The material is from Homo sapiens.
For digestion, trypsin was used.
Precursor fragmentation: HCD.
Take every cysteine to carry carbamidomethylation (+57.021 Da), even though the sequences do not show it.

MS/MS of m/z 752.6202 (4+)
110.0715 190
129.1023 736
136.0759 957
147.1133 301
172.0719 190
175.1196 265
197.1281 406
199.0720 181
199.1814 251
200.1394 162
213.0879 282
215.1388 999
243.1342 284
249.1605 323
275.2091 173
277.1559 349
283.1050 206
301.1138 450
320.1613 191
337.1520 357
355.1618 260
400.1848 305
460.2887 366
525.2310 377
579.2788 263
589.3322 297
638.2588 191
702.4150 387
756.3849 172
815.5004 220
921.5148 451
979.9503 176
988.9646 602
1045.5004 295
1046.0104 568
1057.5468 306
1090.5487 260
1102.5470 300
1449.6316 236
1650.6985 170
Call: EIENGVYLIN[+0.9840]GQVKDEDCDLLEGQKK
Match confidence: likely, 80%
Alternative assignments: EIENGVYLINGQ[+0.9840]VKDEDCDLLEGQKK - long shot, 5%
Same sequence; the site is what is uncertain.
Source protein: Protein odr-4 homolog (ODR4, Q5SWX8)
Protein's organism: Homo sapiens
Precursor neutral mass: 3006.452 Da
Fragment assignments for the first candidate: 129.1023 y1-H2O, 136.0759 immonium Y, 147.1133 y1, 172.0719 internal-NG, 215.1388 a2, 243.1342 b2, 249.1605 internal-YL-CO, 275.2091 y2, 277.1559 internal-YL, 283.1050 internal-ENG-H2O, 301.1138 internal-ENG, 320.1613 internal-GVY, 400.1848 internal-ENGV, 460.2887 y4, 525.2310 b5-H2O, 589.3322 y5, 702.4150 y6, 815.5004 y7, 979.9503 y17-H2O++, 988.9646 y17++, 1045.5004 y18++, 1046.0104 y18++ M+1, 1090.5487 y9